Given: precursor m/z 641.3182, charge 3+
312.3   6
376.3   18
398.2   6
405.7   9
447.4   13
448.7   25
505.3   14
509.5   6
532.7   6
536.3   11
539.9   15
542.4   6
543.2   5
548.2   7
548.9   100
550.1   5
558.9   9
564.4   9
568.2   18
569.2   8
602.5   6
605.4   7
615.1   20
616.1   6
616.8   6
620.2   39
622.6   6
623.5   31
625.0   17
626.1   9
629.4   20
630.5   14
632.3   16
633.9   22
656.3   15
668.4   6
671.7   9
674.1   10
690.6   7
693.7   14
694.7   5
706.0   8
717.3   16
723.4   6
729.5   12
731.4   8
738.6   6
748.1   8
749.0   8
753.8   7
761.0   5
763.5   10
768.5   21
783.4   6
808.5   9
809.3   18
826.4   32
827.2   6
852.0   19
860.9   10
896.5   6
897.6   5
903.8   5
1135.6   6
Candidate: NSPEDLGLSLTGDSC(cam)K(tmt)
Confidence in the match: 0.99
PTMs: carbamidomethylation on C15 and a TMT 6/10/11-plex tag on K16
Formula: C76[13C]4H133N20[15N]O31S
Mass error: +1.4 ppm
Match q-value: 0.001
Protein: TP53-binding protein 1 (TP53BP1, Q12888)
Residues: 499-514
Organism: Homo sapiens
Order taken from the database: N1-S2, P3-E4, G7-L8, S9-L10, G12-D13
Peak labels: y8 2+ at 548.9; b8 at 826.4; y3 at 623.5; y10 2+ at 633.9; y14-H2O 2+ at 852.0; y1 at 376.3; y10-H2O 2+ at 625.0; y8-H2O 2+ at 539.9; b6 at 656.3; b14 2+ at 693.7; y2 at 536.3; y14 2+ at 860.9; b8-H2O at 808.5; b11 2+ at 564.4; y12 2+ at 748.1; y11 2+ at 690.6; y6 at 896.5; y3 2+ at 312.3; y5 2+ at 398.2

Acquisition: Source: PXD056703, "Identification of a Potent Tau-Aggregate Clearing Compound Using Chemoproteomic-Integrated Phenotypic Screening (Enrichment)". Sample species: Homo sapiens. Sample details: strain: SH-SY5Y; material: cell lysate; extract: streptavidin enrichment of probe-labelled proteins. Digestion of the proteins employed trypsin. Recorded with CID fragmentation (instrument: Orbitrap Fusion Lumos). Low-resolution MS/MS; allow 0.5 m/z on fragment masses.